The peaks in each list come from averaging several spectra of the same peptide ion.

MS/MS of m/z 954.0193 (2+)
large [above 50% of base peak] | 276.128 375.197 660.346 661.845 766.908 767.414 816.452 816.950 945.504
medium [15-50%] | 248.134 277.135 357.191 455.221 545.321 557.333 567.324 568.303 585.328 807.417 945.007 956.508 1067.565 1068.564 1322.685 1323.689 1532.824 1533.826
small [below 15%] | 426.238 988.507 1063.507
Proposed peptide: QFVPLPGTFIFN[Deamidated]GIDLK
Confidence in the match: 99%
Modifications: deamidation on N12
Molecular formula: C93H139N19O24
Monoisotopic mass: 1906.0240 Da
Bonds covered: 8 of 16
Order not shown by the fragments: Q1-F2, P4-L5, P6-T8, F9-I10, G13-I14, D15-K17
Peak identities: {"b3": 375.197, "b2": 276.128, "y14^2 isotope": 767.414, "y14^2": 766.908, "parent-NH3^2": 945.504, "y15^2 isotope": 816.950, "y12^2": 661.845, "y6": 660.346, "y15^2": 816.452, "b5": 585.328, "b14 isotope": 1533.826, "y12 isotope": 1323.689, "b14": 1532.824, "parent-H2O^2": 945.007, "y12": 1322.685, "y7": 807.417, "b5-H2O": 567.324, "b2 isotope": 277.135, "y9 isotope": 1068.564, "b3-H2O": 357.191, "y9": 1067.565, "a5": 557.333, "y5": 545.321, "b5-NH3": 568.303, "a2": 248.134, "b4-NH3": 455.221}

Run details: The sample originates from Zea mays. Fragmentation was carried out by CID.